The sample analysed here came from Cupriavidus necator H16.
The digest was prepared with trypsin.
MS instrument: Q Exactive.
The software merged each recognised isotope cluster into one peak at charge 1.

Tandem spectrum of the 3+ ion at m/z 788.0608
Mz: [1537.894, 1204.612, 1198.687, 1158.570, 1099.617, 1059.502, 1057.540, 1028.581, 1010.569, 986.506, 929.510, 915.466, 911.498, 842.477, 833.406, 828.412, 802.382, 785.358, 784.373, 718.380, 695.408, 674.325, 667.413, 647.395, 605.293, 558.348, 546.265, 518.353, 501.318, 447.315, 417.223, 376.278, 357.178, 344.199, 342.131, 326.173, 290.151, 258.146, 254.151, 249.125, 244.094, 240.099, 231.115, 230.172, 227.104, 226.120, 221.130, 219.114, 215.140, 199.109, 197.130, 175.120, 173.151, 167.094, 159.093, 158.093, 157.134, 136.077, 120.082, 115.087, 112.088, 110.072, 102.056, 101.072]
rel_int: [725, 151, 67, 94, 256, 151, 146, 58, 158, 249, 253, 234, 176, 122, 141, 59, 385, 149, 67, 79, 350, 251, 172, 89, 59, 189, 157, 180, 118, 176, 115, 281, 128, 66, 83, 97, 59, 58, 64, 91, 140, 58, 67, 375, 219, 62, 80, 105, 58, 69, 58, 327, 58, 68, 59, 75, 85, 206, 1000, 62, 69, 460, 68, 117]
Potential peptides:
- FTIDQIDPEVFAAIQQENQR: 99%
PTMs: none
Calculated monoisotopic mass: 2361.1601 Da
Mass error: +0.2 ppm
Cleavages seen: 14 of 19
Source protein: Serine hydroxymethyltransferase (glyA, Q0K7W0)
Residues: 7-26
Order not fixed by the main ion series: F1-T2, I3-Q5, P8-E9, N18-Q19
Peaks accounted for: y1 +R (175.120) | y3 +NQ (417.223) | y4 +E (546.265) | y5 +Q (674.325) | y6 +Q (802.382) | y7 +I (915.466) | y8 +A (986.506) | y9 +A (1057.540) | y10 +F (1204.612) | b2 +FT (249.125) | b5 +IDQ (605.293) | b6 +I (718.380) | b7 +D (833.406) | b9 +PE (1059.502) | b10 +V (1158.570) | y1-NH3 (158.093) | y6-H2O (784.373) | y6-NH3 (785.358) | b2-H2O (231.115) | b3-H2O (344.199) | a2 (221.130) | FAA internal (290.151) | IDP internal (326.173) | DPE internal (342.131) | IDQ internal (357.178) | imm(Q) (101.072) | imm(E) (102.056) | imm(R-NH3) (112.088) | imm(F) (120.082)